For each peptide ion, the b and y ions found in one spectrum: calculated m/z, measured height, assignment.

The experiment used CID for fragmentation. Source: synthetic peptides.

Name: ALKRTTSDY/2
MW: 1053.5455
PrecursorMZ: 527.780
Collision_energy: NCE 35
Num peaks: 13
182.08 4 y1
297.11 5 y2
313.22 4 b3
379.73 4 b7²⁺
435.72 22 y7²⁺
437.24 100 b8²⁺
469.32 13 b4
492.26 30 y8²⁺
570.37 2 b5
671.42 11 b6
742.34 12 y6
870.43 11 y7
873.48 11 b8

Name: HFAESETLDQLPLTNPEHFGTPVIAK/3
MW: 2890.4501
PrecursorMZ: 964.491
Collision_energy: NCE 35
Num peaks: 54
285.13 13 b2
286.63 1 b5²⁺
314.71 1 y6²⁺
331.23 4 y3
356.17 3 b3
401.67 1 b7²⁺
430.30 1 y4
458.21 2 b8²⁺
485.21 13 b4
485.28 13 y9²⁺
527.36 16 y5
572.25 4 b5
579.76 3 b10²⁺
598.33 18 y11²⁺
628.40 4 y6
636.30 9 b11²⁺
655.35 8 y12²⁺
684.83 3 b12²⁺
685.42 18 y7
701.29 15 b6
705.87 11 y13²⁺
762.41 2 y14²⁺
791.89 1 b14²⁺
802.34 27 b7
810.94 100 y15²⁺
832.49 21 y8
848.91 2 b15²⁺
867.48 23 y16²⁺
897.44 9 b16²⁺
915.42 19 b8
969.55 8 y9
989.03 14 y18²⁺
1030.45 38 b9
1030.49 38 b18²⁺
1045.57 8 y19²⁺
1096.09 35 y20²⁺
1098.59 5 y10
1132.53 3 b20²⁺
1158.51 30 b10
1160.61 25 y21²⁺
1195.65 57 y11
1271.59 71 b11
1281.12 26 b23²⁺
1309.69 19 y12
1410.74 11 y13
1481.73 5 b13
1523.82 3 y14
1582.77 4 b14
1620.87 41 y15
1696.82 8 b15
1733.96 2 y16
1862.02 2 y17
1922.91 2 b17
1977.04 1 y18

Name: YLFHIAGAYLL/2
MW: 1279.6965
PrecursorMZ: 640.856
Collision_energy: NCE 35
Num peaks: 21
245.19 12 y2
277.15 11 b2
401.72 1 b7²⁺
408.25 12 y3
424.22 2 b3
429.25 1 y8²⁺
502.78 1 y9²⁺
518.77 51 b9²⁺
536.31 4 y5
559.32 1 y10²⁺
561.28 43 b4
575.31 100 b10²⁺
607.34 2 y6
674.37 6 b5
745.40 10 b6
802.42 2 b7
857.49 1 y8
873.46 29 b8
1004.56 3 y9
1036.53 50 b9
1149.61 9 b10